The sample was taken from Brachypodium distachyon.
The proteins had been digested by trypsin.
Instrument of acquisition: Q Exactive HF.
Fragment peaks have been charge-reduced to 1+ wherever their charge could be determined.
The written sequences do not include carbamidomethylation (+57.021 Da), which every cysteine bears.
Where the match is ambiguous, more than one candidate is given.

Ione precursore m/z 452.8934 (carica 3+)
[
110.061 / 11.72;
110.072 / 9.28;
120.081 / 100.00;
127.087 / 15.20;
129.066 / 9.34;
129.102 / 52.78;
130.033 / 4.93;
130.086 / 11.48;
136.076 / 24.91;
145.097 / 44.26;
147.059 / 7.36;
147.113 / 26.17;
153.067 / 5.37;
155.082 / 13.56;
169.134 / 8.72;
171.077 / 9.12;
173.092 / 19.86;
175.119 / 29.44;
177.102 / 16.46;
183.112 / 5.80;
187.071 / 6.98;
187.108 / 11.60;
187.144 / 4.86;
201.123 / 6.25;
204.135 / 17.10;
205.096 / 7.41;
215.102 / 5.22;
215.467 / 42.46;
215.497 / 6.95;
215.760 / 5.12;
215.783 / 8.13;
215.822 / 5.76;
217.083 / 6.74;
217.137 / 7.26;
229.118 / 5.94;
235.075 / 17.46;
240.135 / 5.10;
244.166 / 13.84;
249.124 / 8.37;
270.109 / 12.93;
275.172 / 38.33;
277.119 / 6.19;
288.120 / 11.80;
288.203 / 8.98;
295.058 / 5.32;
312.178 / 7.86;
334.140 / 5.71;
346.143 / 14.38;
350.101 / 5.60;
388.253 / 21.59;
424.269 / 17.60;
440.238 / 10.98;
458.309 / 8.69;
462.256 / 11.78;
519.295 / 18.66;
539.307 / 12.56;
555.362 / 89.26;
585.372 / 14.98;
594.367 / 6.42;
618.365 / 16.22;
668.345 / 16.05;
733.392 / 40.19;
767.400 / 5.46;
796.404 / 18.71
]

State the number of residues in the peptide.
12 residues long.

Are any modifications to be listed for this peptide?
No, nothing to report.

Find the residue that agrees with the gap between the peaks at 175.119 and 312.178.
Between the peaks lies a gap of 137.059, matching histidine (H), for which the residue mass is 137.059.

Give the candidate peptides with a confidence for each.
AGFEGVQEVQHR
Est. probability: 0.99
Competing matches: nothing close

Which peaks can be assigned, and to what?
175.119  y1
312.178  y2
440.238  y3
539.307  y4
668.345  y5
796.404  y6
129.066  b2
334.140  int GFE
110.072  immonium H
120.081  immonium F

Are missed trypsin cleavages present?
No missed cleavages.

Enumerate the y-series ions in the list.
y1, y2, y3, y4, y5 and y6.

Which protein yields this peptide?
Small ribosomal subunit protein uS10 domain-containing protein (LOC100838410, I1H1V2), residues 16 to 27.